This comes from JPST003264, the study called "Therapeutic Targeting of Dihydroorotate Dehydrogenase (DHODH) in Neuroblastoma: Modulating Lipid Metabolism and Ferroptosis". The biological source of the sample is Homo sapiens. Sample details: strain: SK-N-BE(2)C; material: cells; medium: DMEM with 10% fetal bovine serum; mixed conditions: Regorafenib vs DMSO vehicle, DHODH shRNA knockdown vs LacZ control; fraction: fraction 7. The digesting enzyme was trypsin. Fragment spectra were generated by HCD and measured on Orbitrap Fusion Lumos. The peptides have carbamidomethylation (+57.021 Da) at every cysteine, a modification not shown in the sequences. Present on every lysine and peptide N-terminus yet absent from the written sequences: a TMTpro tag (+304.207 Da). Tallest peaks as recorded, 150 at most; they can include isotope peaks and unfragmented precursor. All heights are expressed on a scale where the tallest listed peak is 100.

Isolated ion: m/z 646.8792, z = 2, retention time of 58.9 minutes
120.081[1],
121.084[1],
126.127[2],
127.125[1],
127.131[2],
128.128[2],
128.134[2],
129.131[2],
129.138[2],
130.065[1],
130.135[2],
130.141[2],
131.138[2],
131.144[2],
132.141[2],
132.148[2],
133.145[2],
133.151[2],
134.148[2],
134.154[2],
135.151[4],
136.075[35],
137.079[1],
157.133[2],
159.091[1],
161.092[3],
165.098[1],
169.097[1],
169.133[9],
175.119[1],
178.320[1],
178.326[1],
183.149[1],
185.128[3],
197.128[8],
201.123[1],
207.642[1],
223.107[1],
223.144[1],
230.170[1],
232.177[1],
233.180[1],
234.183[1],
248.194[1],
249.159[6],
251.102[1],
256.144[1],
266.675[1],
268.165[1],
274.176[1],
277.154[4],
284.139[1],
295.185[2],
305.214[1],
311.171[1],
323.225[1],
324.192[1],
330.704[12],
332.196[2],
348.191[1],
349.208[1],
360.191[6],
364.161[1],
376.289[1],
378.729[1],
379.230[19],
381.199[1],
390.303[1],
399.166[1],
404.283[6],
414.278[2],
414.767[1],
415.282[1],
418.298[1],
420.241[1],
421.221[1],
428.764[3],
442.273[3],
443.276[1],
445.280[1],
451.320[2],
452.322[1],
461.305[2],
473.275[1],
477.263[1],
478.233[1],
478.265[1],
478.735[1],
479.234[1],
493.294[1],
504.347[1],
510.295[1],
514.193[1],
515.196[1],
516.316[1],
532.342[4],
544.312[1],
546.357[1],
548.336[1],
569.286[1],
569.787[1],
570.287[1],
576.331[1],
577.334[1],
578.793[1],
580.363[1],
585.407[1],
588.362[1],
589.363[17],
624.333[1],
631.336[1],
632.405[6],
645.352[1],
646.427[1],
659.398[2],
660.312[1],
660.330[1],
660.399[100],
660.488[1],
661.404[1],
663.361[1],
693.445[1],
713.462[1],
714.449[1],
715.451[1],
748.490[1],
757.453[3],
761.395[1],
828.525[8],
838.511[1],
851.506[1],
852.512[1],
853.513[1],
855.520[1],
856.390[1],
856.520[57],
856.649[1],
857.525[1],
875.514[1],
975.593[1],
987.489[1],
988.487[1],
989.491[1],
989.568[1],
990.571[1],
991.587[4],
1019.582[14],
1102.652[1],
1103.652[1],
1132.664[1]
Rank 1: VGAGAPVYLAA (99%)
Elemental formula: C54[13C]7H98N12[15N]2O16
Mass error: -1.7 ppm
Explained intensity: 80%
Backbone bonds with an ion: 9 of 10
Cleavage: one end was not made by the enzyme
Order not fixed by the main ion series: none
What each peak is: 660.399 b5 | 856.520 b7 | 136.075 imm(Y) | 589.363 b4 | 1019.582 b8 | 169.133 internal PV-28 | 197.128 internal PV | 828.525 a7 | 360.191 internal PVY | 632.405 a5 | 404.283 b1 | 249.159 internal YL-28 | 277.154 internal YL | 532.342 b3 | 991.587 a8 | 135.151 tag reporter | 757.453 b6 | 185.128 internal LA | 161.092 y2 | 130.141 tag reporter | 134.148 tag reporter | 129.131 tag reporter | 157.133 internal LA-28 | 132.148 tag reporter | 134.154 tag reporter | 133.145 tag reporter | 132.141 tag reporter | 133.151 tag reporter | 131.144 tag reporter | 461.305 b2 | 128.128 tag reporter | 126.127 tag reporter | 129.138 tag reporter | 130.135 tag reporter | 131.138 tag reporter | 127.131 tag reporter | 128.134 tag reporter | 305.214 cleaved tag | 127.125 tag reporter | 376.289 a1 | 504.347 a3 | 274.176 y3 | 348.191 internal YLA | 473.275 internal PVYL | 857.525 b7+i | 661.404 b5+i | 838.511 b7-18 | 137.079 imm(Y)+i | 268.165 internal APV | 544.312 internal PVYLA | 169.097 internal AP | 1132.664 b9